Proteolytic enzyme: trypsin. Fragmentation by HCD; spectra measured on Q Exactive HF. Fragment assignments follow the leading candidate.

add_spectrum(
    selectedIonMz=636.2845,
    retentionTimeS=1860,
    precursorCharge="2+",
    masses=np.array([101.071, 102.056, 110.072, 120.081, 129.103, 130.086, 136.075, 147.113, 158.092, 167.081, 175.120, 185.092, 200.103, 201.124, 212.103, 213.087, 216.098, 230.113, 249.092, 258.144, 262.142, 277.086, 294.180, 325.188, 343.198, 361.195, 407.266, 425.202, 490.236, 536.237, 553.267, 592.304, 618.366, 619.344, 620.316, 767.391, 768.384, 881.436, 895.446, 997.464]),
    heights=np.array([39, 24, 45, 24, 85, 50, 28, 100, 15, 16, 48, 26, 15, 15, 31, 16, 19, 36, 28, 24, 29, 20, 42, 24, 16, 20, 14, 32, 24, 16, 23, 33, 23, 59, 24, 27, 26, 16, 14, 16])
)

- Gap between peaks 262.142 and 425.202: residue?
  Measured gap 163.060 versus residue mass 163.063: a match to tyrosine (Y).

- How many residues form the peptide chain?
  Peptide length = 10 residues.

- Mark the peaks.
  101.071 immonium Q
102.056 immonium E
129.103 y_1-H2O
130.086 y_1-NH3
136.075 immonium Y
147.113 y_1
213.087 b_2-CH4SO
249.092 a_2
262.142 y_2
277.086 b_2
425.202 y_3
536.237 y_4-NH3
553.267 y_4
881.436 y_7

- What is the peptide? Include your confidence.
  1. M(+15.99)ENTNIQYDK - very high, 99%

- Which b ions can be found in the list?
  b2.